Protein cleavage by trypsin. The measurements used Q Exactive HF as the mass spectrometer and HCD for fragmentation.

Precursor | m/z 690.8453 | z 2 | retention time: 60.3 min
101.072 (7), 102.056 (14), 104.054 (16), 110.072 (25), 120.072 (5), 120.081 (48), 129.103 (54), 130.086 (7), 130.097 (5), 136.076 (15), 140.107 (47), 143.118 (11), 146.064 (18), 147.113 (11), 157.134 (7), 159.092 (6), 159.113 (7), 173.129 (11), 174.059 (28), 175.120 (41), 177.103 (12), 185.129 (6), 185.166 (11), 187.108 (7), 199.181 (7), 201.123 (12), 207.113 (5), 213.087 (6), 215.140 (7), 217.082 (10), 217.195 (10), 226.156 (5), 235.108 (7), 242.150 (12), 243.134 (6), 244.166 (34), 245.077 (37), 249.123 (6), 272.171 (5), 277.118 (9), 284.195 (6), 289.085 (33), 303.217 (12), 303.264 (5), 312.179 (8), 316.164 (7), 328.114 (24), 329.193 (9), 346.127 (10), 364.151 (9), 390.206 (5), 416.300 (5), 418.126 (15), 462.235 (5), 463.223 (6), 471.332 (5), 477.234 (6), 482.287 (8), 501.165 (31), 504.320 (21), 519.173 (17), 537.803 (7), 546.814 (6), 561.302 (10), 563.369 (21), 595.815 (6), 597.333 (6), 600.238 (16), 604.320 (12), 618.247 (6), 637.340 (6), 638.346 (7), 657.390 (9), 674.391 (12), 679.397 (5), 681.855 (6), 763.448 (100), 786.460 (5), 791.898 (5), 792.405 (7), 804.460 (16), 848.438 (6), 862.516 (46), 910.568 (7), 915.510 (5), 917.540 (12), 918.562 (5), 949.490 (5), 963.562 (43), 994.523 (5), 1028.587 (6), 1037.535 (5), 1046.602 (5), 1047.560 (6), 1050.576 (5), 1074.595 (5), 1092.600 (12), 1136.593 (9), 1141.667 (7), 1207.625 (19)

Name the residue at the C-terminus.
The residue is arginine (R).

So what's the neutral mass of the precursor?
1379.676 Da; that is (m/z − 1.00728) times 2.

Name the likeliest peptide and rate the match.
[+42.0106]-MDETVAEFIKR
Match probability: 0.99

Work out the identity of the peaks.
  102.06 immonium E
  104.05 immonium M
  120.08 immonium F
  146.06 a1
  173.13 TV-CO internal
  174.06 b1
  175.12 y1
  201.12 TV internal
  217.08 DE-CO internal
  245.08 DE internal
  249.12 EF-CO internal
  277.12 EF internal
  289.09 b2
  303.22 y2
  328.11 DET-H2O internal
  346.13 DET internal
  390.21 EFI internal
  416.30 y3
  418.13 b3
  482.29 y8^2
  501.17 b4-H2O
  519.17 b4
  537.80 y9-H2O^2
  546.81 y9^2
  563.37 y4
  595.82 y10-NH3^2
  600.24 b5-H2O
  604.32 y10^2
  618.25 b5
  674.39 y5-H2O
  763.45 y6
  862.52 y7
  963.56 y8
  1074.60 y9-H2O
  1092.60 y9
  1207.63 y10

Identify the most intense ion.
Ion y6 is the peak at m/z 763.448: the last 6 residues (AEFIKR), charge 1+.